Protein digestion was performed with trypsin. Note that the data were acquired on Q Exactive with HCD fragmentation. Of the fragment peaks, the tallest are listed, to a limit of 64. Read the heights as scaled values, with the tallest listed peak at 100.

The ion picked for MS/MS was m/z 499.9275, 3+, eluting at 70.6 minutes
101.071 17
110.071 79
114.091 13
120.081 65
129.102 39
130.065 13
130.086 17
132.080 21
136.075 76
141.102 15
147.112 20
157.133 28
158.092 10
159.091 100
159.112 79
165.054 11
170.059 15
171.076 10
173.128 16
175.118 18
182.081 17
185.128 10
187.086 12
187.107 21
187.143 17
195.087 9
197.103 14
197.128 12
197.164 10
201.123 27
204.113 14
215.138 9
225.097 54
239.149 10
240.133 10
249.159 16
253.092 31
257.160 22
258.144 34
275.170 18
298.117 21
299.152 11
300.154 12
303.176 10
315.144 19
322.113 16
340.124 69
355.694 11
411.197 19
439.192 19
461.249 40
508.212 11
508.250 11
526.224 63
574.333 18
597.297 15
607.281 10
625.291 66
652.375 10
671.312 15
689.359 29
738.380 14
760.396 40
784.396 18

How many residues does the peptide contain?
13 amino acid residues.

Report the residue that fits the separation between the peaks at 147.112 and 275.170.
The residue mass of glutamine (Q) is 128.059, which matches the gap of 128.058.

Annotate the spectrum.
147.112  y1
275.170  y2
461.249  y3
574.333  y4
689.359  y5
760.396  y6
187.107  b2
411.197  b4
526.224  b5
625.291  b6
738.380  b7
129.102  y1-H2O
130.086  y1-NH3
257.160  y2-H2O
258.144  y2-NH3
508.212  b5-H2O
607.281  b6-H2O
159.112  a2
597.297  a6
157.133  internal IA-CO
185.128  internal IA
197.103  internal SH-CO
225.097  internal SH
253.092  internal HD
300.154  internal IAD
315.144  internal WQ
322.113  internal SHD-H2O
340.124  internal SHD
439.192  internal VSHD
101.071  imm. Q
110.071  imm. H
159.091  imm. W

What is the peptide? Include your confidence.
SVSHDVIADIWQK
Assignment confidence: very high